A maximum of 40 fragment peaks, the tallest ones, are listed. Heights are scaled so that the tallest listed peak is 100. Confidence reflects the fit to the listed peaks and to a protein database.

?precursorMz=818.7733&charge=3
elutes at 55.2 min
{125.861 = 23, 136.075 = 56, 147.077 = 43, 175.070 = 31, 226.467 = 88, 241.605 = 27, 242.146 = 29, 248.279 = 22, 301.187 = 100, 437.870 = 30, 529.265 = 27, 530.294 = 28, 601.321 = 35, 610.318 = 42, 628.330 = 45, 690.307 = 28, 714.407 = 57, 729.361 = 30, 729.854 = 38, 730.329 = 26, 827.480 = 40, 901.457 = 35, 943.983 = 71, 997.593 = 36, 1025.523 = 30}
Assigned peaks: 301.187 is y3, 529.265 is b5, 530.294 is y6, 601.321 is y7, 610.318 is b6-H2O, 628.330 is b6, 714.407 is y8, 901.457 is b8, 997.593 is y11
Interpretation: ADIQTVC[Carbamidomethyl]LGQAASAAAVLLAAGTPGK - probable, 90%
PTMs: carbamidomethylation on C7; Chemical formula: C105H180N30O35S; Theoretical neutral mass: 2453.2948 Da; Precursor mass error: +1.3 ppm; Share of listed intensity explained: 40%; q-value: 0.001; Order not fixed by the main ion series: A1-T5, C7-L8, G9-A15, A16-L18, A21-T23, P24-K26

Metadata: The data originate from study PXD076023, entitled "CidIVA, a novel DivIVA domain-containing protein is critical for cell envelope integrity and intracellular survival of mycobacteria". Sample conditions: organism: Mycobacterium smegmatis; material: cell lysate immunoprecipitate; treatment: anti-FLAG pull-down; time: 12 h growth. The peptides result from digestion with trypsin. Tandem mass spectra were obtained on orbitrap by means of HCD fragmentation.